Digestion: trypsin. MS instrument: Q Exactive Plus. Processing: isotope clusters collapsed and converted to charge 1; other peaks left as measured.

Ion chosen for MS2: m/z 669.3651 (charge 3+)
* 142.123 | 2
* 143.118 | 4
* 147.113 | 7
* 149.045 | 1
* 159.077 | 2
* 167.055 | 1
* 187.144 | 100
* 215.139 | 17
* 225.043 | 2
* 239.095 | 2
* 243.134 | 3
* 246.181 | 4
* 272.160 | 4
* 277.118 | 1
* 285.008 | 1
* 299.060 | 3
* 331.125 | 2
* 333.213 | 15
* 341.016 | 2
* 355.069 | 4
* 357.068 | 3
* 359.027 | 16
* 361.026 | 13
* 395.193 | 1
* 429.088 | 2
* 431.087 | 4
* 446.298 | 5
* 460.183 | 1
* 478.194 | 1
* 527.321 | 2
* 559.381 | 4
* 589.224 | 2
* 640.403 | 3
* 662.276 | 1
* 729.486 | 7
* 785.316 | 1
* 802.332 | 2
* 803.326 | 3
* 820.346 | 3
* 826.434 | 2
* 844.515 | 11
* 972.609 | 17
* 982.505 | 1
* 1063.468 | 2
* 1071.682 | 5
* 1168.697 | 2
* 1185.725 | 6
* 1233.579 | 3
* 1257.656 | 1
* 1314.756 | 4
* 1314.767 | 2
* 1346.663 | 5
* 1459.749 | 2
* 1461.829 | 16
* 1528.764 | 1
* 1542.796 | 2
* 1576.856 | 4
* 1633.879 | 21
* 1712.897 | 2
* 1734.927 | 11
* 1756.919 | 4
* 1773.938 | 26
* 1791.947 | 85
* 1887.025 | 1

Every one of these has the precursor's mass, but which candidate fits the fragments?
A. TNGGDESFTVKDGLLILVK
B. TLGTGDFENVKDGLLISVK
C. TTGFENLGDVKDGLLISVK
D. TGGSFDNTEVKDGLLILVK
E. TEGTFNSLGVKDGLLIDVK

Candidate B, TLGTGDFENVKDGLLISVK.

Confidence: 99%
Peak annotations:
187.144,a2+
1791.947,y17+
1773.938,y17-H2O+
1633.879,y15+
972.609,y9+
215.139,b2+
1461.829,y13+
333.213,y3+
844.515,y8+
1734.927,y16+
729.486,y7+
147.113,y1+
1185.725,y11+
446.298,y4+
1071.682,y10+
246.181,y2+
559.381,y5+
1576.856,y14+
272.160,b3+
1314.767,y12+
331.125,internal-GTGD
1168.697,y11-NH3+
159.077,internal-GT
1887.025,y18-H2O+
277.118,internal-FE